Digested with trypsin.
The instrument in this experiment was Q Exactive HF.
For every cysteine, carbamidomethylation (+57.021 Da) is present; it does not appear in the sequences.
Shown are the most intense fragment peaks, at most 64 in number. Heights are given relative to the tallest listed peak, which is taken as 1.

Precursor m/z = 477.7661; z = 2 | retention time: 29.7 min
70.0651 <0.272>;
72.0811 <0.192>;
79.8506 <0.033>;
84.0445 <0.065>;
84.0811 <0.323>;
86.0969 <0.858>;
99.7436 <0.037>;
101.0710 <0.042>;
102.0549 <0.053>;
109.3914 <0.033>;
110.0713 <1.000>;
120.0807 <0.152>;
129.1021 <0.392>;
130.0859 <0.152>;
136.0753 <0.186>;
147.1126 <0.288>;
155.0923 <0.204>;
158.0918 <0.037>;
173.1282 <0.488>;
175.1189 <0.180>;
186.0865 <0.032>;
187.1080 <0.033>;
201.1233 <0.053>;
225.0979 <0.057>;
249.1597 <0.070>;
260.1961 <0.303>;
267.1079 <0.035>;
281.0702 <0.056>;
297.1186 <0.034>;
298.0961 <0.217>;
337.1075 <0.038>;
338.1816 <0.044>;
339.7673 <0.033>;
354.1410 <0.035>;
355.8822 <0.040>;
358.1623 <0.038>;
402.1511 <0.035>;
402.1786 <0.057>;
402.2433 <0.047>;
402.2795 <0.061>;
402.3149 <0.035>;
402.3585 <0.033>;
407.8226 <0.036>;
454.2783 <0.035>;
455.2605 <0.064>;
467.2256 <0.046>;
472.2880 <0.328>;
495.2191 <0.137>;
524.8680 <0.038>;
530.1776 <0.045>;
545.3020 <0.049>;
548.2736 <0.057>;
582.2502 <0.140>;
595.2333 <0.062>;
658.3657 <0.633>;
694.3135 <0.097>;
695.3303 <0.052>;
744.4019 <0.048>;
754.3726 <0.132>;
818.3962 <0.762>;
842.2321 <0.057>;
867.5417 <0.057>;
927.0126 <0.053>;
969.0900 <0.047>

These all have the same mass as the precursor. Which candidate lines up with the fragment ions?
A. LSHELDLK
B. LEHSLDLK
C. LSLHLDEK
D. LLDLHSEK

Option A, LSHELDLK.

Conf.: fairly confident, 90%
Matched peaks: {"imm(E-H2O)": 84.0445, "imm(K-NH3)": 84.0811, "imm(L/I)": 86.0969, "imm(E)": 102.0549, "imm(H)": 110.0713, "y1-H2O": 129.1021, "y1-NH3": 130.0859, "y1": 147.1126, "a2": 173.1282, "b2": 201.1233, "y2": 260.1961, "b3": 338.1816, "SHE internal": 354.1410, "ELD internal": 358.1623, "b4": 467.2256, "HELD internal": 495.2191, "b6": 695.3303}